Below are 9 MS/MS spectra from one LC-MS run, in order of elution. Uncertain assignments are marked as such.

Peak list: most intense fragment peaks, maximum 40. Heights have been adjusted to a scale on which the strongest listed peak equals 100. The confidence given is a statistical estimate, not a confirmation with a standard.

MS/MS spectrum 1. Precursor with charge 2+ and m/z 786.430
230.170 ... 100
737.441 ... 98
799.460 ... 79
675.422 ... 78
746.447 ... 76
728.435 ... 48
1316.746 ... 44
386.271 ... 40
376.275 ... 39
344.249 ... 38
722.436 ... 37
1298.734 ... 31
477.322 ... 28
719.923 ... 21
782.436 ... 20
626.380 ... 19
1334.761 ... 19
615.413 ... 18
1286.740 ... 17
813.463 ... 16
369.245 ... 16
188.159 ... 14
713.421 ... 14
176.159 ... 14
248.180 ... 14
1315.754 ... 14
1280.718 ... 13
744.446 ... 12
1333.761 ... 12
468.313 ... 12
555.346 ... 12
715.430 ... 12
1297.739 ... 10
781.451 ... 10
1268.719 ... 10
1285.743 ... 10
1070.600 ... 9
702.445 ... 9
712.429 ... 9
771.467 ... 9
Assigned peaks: 376.275 (y1) | 477.322 (y2) | 675.422 (y4) | 386.271 (b1) | 744.446 (y5-98) | 468.313 (b2-17) | 555.346 (b3-17) | 626.380 (b4-17) | 712.429 (b5-18) | 713.421 (b5-17) | 799.460 (b6-98) | 737.441 (prec-98^2) | 230.170 (whole tag)
Putative IDs: {"[+229.1629]-RVSASS[+79.9663]PTTK[+229.1629]": "95%"}
PTMs: a TMT 6/10/11-plex tag on the N-terminus, phosphorylation on S6 and a TMT 6/10/11-plex tag on K10
Formula: C58[13C]8H117N16[15N]2O23P
Explained intensity: 49%
Backbone bonds with an ion: 4 of 9
Order not shown by the fragments: V2-S6, P7-T8

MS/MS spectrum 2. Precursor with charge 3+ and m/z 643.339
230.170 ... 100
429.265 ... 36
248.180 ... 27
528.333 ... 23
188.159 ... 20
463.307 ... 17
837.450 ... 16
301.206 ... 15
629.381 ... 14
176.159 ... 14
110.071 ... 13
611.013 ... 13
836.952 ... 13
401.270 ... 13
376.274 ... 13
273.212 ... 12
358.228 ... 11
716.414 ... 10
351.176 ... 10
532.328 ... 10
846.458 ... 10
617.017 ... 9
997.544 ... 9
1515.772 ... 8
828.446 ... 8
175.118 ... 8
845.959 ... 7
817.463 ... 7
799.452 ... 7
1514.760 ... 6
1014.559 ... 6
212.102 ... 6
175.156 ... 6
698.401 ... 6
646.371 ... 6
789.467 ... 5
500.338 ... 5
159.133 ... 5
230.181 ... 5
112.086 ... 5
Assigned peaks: 376.274 (y1) | 463.307 (y2) | 301.206 (b1) | 358.228 (b2) | 429.265 (b3) | 528.333 (b4) | 629.381 (b5) | 716.414 (b6) | 817.463 (b7) | 532.328 (y3-98) | 646.371 (y4-98) | 698.401 (b6-18) | 799.452 (b7-18) | 273.212 (a1) | 401.270 (a3) | 500.338 (a4) | 789.467 (a7) | 112.086 (imm R-17) | 230.170 (whole tag)
Putative IDs: {"[+229.1629]-AGAVTSTPNRNS[+79.9663]SK[+229.1629]": "95%"}
PTMs: a TMT 6/10/11-plex tag on the N-terminus, phosphorylation on S12 and a TMT 6/10/11-plex tag on K14
Formula: C71[13C]8H137N22[15N]2O29P
Explained intensity: 59%
Backbone bonds with an ion: 9 of 13
Order not shown by the fragments: P8-S12

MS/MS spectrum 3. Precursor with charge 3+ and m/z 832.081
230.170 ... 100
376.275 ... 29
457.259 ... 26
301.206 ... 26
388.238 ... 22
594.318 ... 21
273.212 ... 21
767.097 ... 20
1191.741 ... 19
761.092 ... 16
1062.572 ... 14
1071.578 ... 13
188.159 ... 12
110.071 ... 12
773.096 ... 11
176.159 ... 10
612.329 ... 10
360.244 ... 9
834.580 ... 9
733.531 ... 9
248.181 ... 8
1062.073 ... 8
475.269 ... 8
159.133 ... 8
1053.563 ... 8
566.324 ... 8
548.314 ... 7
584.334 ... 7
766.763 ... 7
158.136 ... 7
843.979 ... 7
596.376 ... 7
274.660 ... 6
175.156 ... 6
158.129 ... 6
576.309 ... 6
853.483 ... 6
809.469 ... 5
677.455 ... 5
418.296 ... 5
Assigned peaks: 376.275 (y1) | 733.531 (y2) | 834.580 (y3) | 1191.741 (y8) | 596.376 (y8^2) | 301.206 (b1) | 388.238 (b2) | 475.269 (b3) | 612.329 (b4) | 809.469 (y12-98^2) | 457.259 (b3-18) | 594.318 (b4-18) | 273.212 (a1) | 360.244 (a2) | 584.334 (a4) | 110.071 (imm H) | 230.170 (whole tag)
Putative IDs: {"[+229.1629]-ASSHS[+79.9663]S[+79.9663]QTQGGGSVTK[+229.1629]K[+229.1629]": "70%", "[+229.1629]-ASSHS[+79.9663]SQT[+79.9663]QGGGSVTK[+229.1629]K[+229.1629]": "20%", "[+229.1629]-ASSHSS[+79.9663]QT[+79.9663]QGGGSVTK[+229.1629]K[+229.1629]": "5%"}

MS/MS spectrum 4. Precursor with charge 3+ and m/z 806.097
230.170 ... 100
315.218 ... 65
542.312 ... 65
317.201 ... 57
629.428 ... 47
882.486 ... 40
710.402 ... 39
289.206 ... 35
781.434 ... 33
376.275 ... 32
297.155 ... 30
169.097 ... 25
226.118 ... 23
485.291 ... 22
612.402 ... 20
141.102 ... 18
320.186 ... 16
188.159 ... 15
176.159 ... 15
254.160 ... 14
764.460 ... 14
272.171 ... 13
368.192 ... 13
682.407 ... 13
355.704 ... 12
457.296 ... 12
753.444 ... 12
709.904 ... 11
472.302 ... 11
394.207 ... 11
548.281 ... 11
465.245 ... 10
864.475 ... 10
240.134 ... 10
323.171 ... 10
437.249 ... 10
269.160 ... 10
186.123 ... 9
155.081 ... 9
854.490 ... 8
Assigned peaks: 376.275 (y1) | 629.428 (y3) | 315.218 (y3^2) | 317.201 (b1) | 485.291 (b3) | 542.312 (b4) | 710.402 (b6) | 781.434 (b7) | 882.486 (b8) | 612.402 (y3-17) | 864.475 (b8-18) | 289.206 (a1) | 457.296 (a3) | 682.407 (a6) | 753.444 (a7) | 854.490 (a8) | 141.102 (PA-28 internal) | 155.081 (GP internal) | 169.097 (PA internal) | 226.118 (PAG internal) | 240.134 (PAA internal) | 254.160 (PR internal) | 297.155 (PAQ internal) | 323.171 (PAGP internal) | 368.192 (PAQA internal) | 394.207 (PAGPA internal) | 465.245 (PAGPAA internal) | 230.170 (whole tag)
Putative IDs: {"[+229.1629]-SPAGPAATPAQAQAAST[+79.9663]PRK[+229.1629]": "85%"}
PTMs: a TMT 6/10/11-plex tag on the N-terminus, phosphorylation on T17 and a TMT 6/10/11-plex tag on K20
Formula: C95[13C]8H173N28[15N]2O34P
Explained intensity: 84%
Backbone bonds with an ion: 8 of 19
Order not shown by the fragments: P2-A3, P5-A6, P9-T17, P18-R19

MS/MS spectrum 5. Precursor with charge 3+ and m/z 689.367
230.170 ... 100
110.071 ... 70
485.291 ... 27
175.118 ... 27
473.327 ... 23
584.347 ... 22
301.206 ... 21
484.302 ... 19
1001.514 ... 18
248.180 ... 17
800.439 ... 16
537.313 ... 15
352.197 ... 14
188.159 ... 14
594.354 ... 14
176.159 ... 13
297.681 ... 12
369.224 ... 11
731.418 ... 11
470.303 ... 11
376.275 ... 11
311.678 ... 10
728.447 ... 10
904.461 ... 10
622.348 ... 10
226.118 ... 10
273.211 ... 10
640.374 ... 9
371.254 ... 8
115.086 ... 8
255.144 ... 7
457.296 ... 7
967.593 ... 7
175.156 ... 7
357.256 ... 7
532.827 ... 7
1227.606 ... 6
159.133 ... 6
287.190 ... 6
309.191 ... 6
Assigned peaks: 175.118 (y1) | 369.224 (y3) | 537.313 (y5) | 287.190 (b1) | 371.254 (b3^2) | 967.593 (b5) | 484.302 (b5^2) | 532.827 (b6^2) | 255.144 (y2-17) | 352.197 (y3-17) | 904.461 (y10-98) | 1001.514 (y11-98) | 1227.606 (y13-98) | 800.439 (b13-98^2) | 230.170 (whole tag)
Putative IDs: {"[+229.1629]-GPK[+229.1629]PEPPGSGS[+79.9663]PAPPR": "70%", "[+229.1629]-GPK[+229.1629]PEPPGS[+79.9663]GSPAPPR": "15%"}

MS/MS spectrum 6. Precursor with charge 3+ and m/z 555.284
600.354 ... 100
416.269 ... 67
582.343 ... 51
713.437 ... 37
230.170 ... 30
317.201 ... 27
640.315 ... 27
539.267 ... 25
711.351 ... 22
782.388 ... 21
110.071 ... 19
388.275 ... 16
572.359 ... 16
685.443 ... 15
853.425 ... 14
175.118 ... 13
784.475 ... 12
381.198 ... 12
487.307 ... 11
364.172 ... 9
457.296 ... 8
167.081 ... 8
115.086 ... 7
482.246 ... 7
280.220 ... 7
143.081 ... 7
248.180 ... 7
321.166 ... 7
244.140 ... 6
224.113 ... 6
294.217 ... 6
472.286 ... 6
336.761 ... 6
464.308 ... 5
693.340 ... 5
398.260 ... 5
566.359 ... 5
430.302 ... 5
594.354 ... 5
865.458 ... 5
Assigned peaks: 175.118 (y1) | 317.201 (b1) | 416.269 (b2) | 600.354 (b4) | 713.437 (b5) | 784.475 (b6) | 244.140 (y2-98) | 381.198 (y3-98) | 482.246 (y4-98) | 539.267 (y5-98) | 640.315 (y6-98) | 711.351 (y7-98) | 782.388 (y8-98) | 853.425 (y9-98) | 398.260 (b2-18) | 582.343 (b4-18) | 388.275 (a2) | 572.359 (a4) | 685.443 (a5) | 115.086 (AA-28 internal) | 143.081 (AA internal) | 110.071 (imm H) | 230.170 (whole tag)
Putative IDs: {"[+229.1629]-SVPSIAAATGTHS[+79.9663]R": "98%"}
PTMs: a TMT 6/10/11-plex tag on the N-terminus and phosphorylation on S13
Formula: C64[13C]4H116N20[15N]O25P
Explained intensity: 83%
Backbone bonds with an ion: 6 of 13
Order not shown by the fragments: P3-S4, A7-S13

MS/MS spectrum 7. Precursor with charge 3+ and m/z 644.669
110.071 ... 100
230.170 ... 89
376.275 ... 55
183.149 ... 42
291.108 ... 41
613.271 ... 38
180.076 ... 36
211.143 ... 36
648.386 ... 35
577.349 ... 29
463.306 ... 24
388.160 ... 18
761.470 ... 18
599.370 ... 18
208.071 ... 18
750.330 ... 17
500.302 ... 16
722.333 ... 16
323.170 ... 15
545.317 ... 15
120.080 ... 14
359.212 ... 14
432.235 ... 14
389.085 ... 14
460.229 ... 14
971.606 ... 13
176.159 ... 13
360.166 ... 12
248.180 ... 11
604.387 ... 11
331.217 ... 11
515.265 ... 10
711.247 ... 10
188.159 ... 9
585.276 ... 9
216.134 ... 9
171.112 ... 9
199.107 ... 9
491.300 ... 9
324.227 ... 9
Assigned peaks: 376.275 (y1) | 491.300 (y2) | 604.387 (y3) | 359.212 (b1) | 515.265 (b3-98) | 331.217 (a1) | 120.080 (imm F) | 230.170 (whole tag)
Putative IDs: {"[+229.1629]-ES[+79.9663]SVDRPTFLDK[+229.1629]": "55%", "[+229.1629]-ESS[+79.9663]VDRPTFLDK[+229.1629]": "35%"}

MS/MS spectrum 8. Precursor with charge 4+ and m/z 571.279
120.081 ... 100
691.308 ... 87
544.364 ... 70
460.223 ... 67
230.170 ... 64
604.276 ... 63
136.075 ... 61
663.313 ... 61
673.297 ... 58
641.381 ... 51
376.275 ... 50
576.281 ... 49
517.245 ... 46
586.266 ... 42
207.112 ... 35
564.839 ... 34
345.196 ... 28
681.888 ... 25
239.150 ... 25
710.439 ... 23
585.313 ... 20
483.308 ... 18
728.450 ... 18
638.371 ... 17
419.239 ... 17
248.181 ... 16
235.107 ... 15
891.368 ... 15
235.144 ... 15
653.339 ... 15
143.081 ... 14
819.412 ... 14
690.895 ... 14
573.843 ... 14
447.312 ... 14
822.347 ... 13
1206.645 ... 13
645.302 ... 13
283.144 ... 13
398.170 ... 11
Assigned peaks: 376.275 (y1) | 447.312 (y2) | 544.364 (y3) | 345.196 (b1) | 460.223 (b2) | 517.245 (b3) | 604.276 (b4) | 691.308 (b5) | 822.347 (b6) | 710.439 (y5-98) | 483.308 (y7-98^2) | 564.839 (y8-98^2) | 638.371 (y9-98^2) | 681.888 (y10-98^2) | 586.266 (b4-18) | 673.297 (b5-18) | 891.368 (b7-18) | 576.281 (a4) | 663.313 (a5) | 207.112 (SF-28 internal) | 235.107 (SF internal) | 398.170 (SFY internal) | 419.239 (YVR internal) | 120.081 (imm F) | 136.075 (imm Y) | 230.170 (whole tag)
Putative IDs: {"[+229.1629]-DDGSSMSFYVRPS[+79.9663]PAK[+229.1629]": "98%"}
PTMs: a TMT 6/10/11-plex tag on the N-terminus, phosphorylation on S13 and a TMT 6/10/11-plex tag on K16
Formula: C91[13C]8H155N22[15N]2O33PS
Explained intensity: 81%
Backbone bonds with an ion: 9 of 15
Order not shown by the fragments: S7-S13

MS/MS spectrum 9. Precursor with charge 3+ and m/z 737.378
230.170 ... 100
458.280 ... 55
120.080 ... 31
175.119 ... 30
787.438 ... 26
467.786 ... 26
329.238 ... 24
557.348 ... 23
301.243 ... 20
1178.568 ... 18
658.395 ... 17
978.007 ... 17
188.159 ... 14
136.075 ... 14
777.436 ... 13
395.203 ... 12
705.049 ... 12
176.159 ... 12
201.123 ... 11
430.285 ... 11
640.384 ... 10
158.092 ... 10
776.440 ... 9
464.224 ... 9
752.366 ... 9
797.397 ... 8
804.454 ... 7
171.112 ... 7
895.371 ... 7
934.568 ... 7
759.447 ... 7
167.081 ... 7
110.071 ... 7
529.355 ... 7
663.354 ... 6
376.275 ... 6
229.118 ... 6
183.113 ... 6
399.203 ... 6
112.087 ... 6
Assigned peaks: 175.119 (y1) | 395.203 (y3) | 329.238 (b1) | 458.280 (b2) | 557.348 (b3) | 658.395 (b4) | 787.438 (b5) | 1178.568 (b8) | 158.092 (y1-17) | 464.224 (y4-98) | 934.568 (y6-98) | 467.786 (y6-98^2) | 663.354 (y9-98^2) | 640.384 (b4-18) | 301.243 (a1) | 430.285 (a2) | 529.355 (a3) | 759.447 (a5) | 183.113 (VT-18 internal) | 201.123 (VT internal) | 229.118 (EV internal) | 112.087 (imm R-17) | 120.080 (imm F) | 136.075 (imm Y) | 230.170 (whole tag)
Putative IDs: {"[+229.1629]-VEVTEFEDIK[+229.1629]S[+79.9663]GYR": "99%"}
PTMs: a TMT 6/10/11-plex tag on the N-terminus, a TMT 6/10/11-plex tag on K10 and phosphorylation on S11
Formula: C90[13C]8H155N20[15N]2O33P
Explained intensity: 78%
Backbone bonds with an ion: 8 of 13
Order not shown by the fragments: F6-D8, I9-S11, G12-Y13

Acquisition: Material from Homo sapiens was analysed. Sample conditions: strain: KKU-100; material: biliary tract cancer cells; extract: IMAC phosphopeptide enrichment. The enzyme used for digestion was trypsin. Instrument of acquisition: Q Exactive.